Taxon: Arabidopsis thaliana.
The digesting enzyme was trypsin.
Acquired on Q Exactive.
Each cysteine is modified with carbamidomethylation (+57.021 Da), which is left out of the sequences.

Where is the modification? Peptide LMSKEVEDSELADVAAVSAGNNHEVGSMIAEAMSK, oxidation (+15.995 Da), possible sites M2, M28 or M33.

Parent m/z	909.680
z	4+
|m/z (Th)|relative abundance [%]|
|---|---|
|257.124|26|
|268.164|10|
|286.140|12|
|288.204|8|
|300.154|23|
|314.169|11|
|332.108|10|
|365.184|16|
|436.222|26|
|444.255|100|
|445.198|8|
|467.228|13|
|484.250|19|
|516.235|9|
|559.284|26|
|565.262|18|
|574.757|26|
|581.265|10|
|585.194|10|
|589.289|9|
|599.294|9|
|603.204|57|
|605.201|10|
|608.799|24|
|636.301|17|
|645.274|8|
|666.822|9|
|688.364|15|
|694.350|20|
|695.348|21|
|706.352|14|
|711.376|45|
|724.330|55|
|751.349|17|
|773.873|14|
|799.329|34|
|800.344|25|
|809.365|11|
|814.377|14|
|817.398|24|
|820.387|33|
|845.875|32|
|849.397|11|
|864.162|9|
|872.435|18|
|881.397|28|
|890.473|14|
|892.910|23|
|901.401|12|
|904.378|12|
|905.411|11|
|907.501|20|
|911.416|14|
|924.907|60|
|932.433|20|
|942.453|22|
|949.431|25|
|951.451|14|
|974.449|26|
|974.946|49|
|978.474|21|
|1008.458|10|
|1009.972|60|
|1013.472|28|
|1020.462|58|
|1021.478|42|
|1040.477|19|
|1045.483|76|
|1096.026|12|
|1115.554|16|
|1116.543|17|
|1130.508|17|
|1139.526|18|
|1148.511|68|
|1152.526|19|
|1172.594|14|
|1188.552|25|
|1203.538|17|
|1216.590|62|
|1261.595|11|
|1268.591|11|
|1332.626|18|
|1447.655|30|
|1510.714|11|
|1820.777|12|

Modification at M28 explains y(4) at 436.222, y(5) at 565.262 and y(6) at 636.301; modification at M33 does not. Agreement with y(18)++ at 924.907, y(21)++ at 1045.483 and b(10) at 1148.511 is found for M28 but not for M2. LMSKEVEDSELADVAAVSAGNNHEVGSM(ox)IAEAMSK, with M28 as the site.

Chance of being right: 99%
Peaks accounted for: int ADV 286.140 | int LAD 300.154 | int ELA 314.169 | int EDS 332.108 | y(3) 365.184 | y(4) 436.222 | y(5) 565.262 | b(10)++ 574.757 | y(6) 636.301 | b(12)++ 666.822 | b(6) 688.364 | b(13)++ 724.330 | y(14)-H2O++ 751.349 | b(14)++ 773.873 | b(7) 817.398 | y(16)++ 845.875 | y(17)-CH4SO++ 849.397 | y(17)++ 881.397 | y(18)-CH4SO++ 892.910 | precursor-NH3++++ 905.411 | y(18)++ 924.907 | b(8) 932.433 | y(19)++ 974.449 | y(19)++ iso1 974.946 | y(20)++ 1009.972 | y(10) 1040.477 | y(21)++ 1045.483 | b(10)-H2O 1130.508 | y(11) 1139.526 | b(10) 1148.511 | y(23)++ 1152.526 | b(11) 1261.595 | y(12) 1268.591 | b(12) 1332.626 | b(13) 1447.655